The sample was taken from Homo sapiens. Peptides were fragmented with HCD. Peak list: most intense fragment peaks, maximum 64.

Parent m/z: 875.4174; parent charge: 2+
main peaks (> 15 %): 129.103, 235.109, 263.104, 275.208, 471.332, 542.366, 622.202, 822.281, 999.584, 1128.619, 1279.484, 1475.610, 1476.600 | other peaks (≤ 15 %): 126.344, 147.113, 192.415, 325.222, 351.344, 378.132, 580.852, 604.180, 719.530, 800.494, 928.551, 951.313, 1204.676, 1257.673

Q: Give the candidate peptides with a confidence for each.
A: DFDDEEAEEKAPVKK (99%)

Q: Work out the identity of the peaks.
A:
129.103 y1-H2O
147.113 y1
235.109 a2
263.104 b2
275.208 y2
325.222 internal PVK
378.132 b3
471.332 y4
542.366 y5
622.202 b5
822.281 b7
928.551 y8
951.313 b8
999.584 y9
1128.619 y10
1257.673 y11
1279.484 b11
1475.610 b13

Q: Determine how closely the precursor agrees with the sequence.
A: Theory gives m/z 875.4125; the error is then +5.6 ppm.

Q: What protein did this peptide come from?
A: Nucleophosmin (NPM1, P06748), residues 180 to 194.